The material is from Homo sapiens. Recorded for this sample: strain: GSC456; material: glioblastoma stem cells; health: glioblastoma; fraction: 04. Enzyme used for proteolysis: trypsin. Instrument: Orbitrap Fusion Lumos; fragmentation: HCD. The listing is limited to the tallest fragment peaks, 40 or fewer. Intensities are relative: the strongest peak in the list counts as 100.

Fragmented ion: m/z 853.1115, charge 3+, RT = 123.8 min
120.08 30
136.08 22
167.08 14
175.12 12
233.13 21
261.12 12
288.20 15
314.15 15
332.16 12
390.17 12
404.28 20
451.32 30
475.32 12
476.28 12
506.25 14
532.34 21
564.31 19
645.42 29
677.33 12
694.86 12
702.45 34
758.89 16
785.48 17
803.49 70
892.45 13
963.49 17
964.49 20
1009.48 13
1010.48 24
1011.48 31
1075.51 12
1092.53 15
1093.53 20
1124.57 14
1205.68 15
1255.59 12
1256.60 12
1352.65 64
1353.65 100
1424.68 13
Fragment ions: 1353.65 y11 13C, 803.49 b6, 1352.65 y11, 702.45 b5, 120.08 immonium F, 645.42 b4, 136.08 immonium Y, 233.13 internal-PY-28, 532.34 b3, 964.49 y8 13C, 404.28 b1, 564.31 y4, 785.48 b6-18, 963.49 y8, 314.15 internal-PSF-18, 288.20 y2, 1205.68 b10, 1092.53 y9, 892.45 y7, 261.12 internal-PY, 175.12 y1, 332.16 internal-PSF, 475.32 b2, 1256.60 y10 13C, 390.17 internal-PYE, 1075.51 y9-17, 1255.59 y10
Top hit: (+304.21)-VAGLGTPSFAPYEANVDFEIR
Reliability: very high, 99%
PTMs: a TMTpro tag on the N-terminus
Chemical formula: C111[13C]7H178N26[15N]2O35
Cleavages seen: 14 of 20
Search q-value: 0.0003
Source protein: DNA polymerase delta catalytic subunit (POLD1, P28340)
Residues: 233-253
Organism: Homo sapiens
Neutral mass: 2556.313 Da
Residues whose order the peaks leave open: P7-A10, N15-D17, F18-E19